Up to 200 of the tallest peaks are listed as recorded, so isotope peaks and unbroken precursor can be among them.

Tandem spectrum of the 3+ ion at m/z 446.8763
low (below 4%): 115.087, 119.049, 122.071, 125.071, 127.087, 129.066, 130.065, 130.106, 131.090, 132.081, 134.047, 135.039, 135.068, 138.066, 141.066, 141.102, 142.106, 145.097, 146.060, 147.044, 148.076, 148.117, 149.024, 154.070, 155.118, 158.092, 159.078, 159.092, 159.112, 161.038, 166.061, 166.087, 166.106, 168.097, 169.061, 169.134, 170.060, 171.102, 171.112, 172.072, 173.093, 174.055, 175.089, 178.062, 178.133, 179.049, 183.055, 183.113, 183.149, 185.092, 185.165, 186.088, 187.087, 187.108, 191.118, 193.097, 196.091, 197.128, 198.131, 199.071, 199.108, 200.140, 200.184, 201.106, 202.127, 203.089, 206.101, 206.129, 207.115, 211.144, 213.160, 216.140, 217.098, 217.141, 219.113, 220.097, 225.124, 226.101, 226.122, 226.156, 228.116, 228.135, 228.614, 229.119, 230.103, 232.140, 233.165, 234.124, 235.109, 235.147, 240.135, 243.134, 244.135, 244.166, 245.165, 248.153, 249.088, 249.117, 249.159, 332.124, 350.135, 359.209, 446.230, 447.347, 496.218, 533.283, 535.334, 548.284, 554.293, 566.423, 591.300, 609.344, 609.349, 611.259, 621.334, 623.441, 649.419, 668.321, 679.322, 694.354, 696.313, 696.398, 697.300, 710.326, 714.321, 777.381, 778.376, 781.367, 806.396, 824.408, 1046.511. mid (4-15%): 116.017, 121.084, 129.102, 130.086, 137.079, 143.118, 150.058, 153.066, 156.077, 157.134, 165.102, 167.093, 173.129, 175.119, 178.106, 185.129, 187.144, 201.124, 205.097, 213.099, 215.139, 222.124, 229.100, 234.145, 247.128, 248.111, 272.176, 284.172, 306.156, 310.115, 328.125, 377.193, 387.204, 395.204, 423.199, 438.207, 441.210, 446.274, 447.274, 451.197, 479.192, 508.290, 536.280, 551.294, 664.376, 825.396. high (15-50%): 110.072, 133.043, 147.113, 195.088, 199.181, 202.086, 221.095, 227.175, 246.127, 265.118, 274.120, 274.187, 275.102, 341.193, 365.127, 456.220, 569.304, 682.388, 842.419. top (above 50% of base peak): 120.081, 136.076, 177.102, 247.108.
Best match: EYGFC[+57.0215]IIDGHK
Confidence in the match: 99%
Other possibilities: none
Modifications: carbamidomethylation on C5
Chemical formula: C60H87N15O18S
Calculated monoisotopic mass: 1337.6074 Da
Share of listed intensity explained: 64%
Cleavages seen: 9 of 10
Protein: DNA topoisomerase I (LOC118273729, A0A2H1WTL6)
Residues: 503-513
Species: Spodoptera frugiperda
Neutral mass: 1337.607 Da
Residues the ladder does not order: E1-Y2
Labelled peaks: 147.113 (y1), 284.172 (y2), 341.193 (y3), 171.102 (y3++), 456.220 (y4), 228.614 (y4++), 569.304 (y5), 682.388 (y6), 842.419 (y7), 1046.511 (y9), 350.135 (b3), 129.102 (y1-H2O), 130.086 (y1-NH3), 438.207 (y4-H2O), 551.294 (y5-H2O), 664.376 (y6-H2O), 824.408 (y7-H2O), 825.396 (y7-NH3), 275.102 (b2-H2O), 332.124 (b3-H2O), 479.192 (b4-H2O), 265.118 (a2), 167.093 (int(GH-CO)), 177.102 (int(GF-CO)), 195.088 (int(GH)), 199.181 (int(II-CO)), 201.124 (int(ID-CO)), 205.097 (int(GF)), 227.175 (int(II)), 229.119 (int(ID)), 246.127 (int(C[+57.0215]I-CO)), 274.120 (int(C[+57.0215]I)), 310.115 (int(DGH)), 365.127 (int(GFC[+57.0215])), 387.204 (int(C[+57.0215]II)), 423.199 (int(IDGH)), 110.072 (immonium H), 120.081 (immonium F), 133.043 (immonium C(cam)), 136.076 (immonium Y), 121.084 (immonium F M+1), 130.106 (y1-H2O M+1), 131.090 (y1-NH3 M+1), 134.047 (immonium C(cam) M+1), 137.079 (immonium Y M+1), 148.117 (y1 M+1), 168.097 (int(GH-CO) M+1), 178.106 (int(GF-CO) M+1), 196.091 (int(GH) M+1), 200.184 (int(II-CO) M+1), 202.127 (int(ID-CO) M+1), 206.101 (int(GF) M+1), 247.128 (int(C[+57.0215]I-CO) M+1)

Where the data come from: The study's record names Spodoptera frugiperda and Trichoplusia ni. Experimental condition: strain: Sf21; material: cells; extract: tryptic peptides, high pH reversed-phase prefractionated; method: MaxQuant Andromeda peak list, HCD FTMS. The peptides come from proteins digested with trypsin. Fragment m/z values are singly charged equivalents where a charge could be assigned, and as recorded otherwise.